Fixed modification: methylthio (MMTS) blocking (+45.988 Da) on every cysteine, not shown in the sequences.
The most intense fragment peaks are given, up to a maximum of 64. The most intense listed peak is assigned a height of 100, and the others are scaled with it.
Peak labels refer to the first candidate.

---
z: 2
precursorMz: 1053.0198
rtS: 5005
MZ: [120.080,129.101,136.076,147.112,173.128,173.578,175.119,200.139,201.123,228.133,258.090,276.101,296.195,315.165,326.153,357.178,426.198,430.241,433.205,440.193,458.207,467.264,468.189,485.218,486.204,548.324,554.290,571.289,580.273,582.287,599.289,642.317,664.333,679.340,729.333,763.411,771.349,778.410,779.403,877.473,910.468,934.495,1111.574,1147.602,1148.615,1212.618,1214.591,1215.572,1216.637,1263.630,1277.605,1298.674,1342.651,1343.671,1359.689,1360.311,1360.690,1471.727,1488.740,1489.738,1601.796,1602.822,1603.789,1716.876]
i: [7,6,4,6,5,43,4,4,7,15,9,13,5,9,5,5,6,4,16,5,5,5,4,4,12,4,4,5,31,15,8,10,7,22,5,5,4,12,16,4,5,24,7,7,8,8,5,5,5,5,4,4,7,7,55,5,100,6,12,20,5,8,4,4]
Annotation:
147.11  y1
433.21  y4
580.27  y5
679.34  y6
778.41  y7
877.47  y8
934.50  y9
1148.62  y11
1263.63  y12
1360.69  y13
1489.74  y14
1602.82  y15
1716.88  y16
276.10  b3
129.10  y1-H2O
1342.65  y13-H2O
1343.67  y13-NH3
1471.73  y14-H2O
258.09  b3-H2O
485.22  b5-H2O
486.20  b5-NH3
599.29  b6-NH3
173.13  internal-SL-CO
200.14  internal-LN-CO
201.12  internal-SL
228.13  internal-LN
315.17  internal-SLN
357.18  internal-NLE
120.08  Imm-F
Proposed sequence: GMSLNLEPDN(deam)VGVVVFGNDK
Confidence in the match: 45%
Alternative assignments: GMSLNLEPDNVGVVVFGNDK selected as M+1 (40%)
A deamidated peptide is hard to tell from a heavier isotope of the unmodified one.
Protein's organism: Mus musculus | Precursor neutral mass: 2104.025 Da

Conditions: The sample was prepared from Mus musculus. Conditions of this sample: material: lacrimal gland; strain: NOR/LtJ (NOD-derived); health: Sjögren's disease model (dry eye); time: 38 weeks of age; extract: urea lysate, S-Trap tryptic digest. The protease here was trypsin. The spectra come from Orbitrap Fusion ETD, and fragmentation was by HCD.